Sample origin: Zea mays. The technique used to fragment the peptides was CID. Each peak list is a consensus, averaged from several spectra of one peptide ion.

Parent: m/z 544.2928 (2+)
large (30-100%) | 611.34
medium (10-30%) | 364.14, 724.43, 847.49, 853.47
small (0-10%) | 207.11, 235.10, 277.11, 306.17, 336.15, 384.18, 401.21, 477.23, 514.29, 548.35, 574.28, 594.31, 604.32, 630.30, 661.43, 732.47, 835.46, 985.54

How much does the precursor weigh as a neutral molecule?
With 1.00728 as the proton mass, (m/z − 1.00728) × 2 = 1086.571 Da.

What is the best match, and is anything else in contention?
SFELPLPER 0.99

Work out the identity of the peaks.
401.21 = y3; 514.29 = y4; 611.34 = y5; 306.17 = y5^2; 724.43 = y6; 853.47 = y7; 235.10 = b2; 364.14 = b3; 477.23 = b4; 574.28 = b5; 384.18 = y3-17; 594.31 = y5-17; 835.46 = y7-18; 207.11 = a2; 336.15 = a3; 277.11 = int FE

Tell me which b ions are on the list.
b2, b3, b4 and b5.

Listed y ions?
y3, y4, y5, y6 and y7.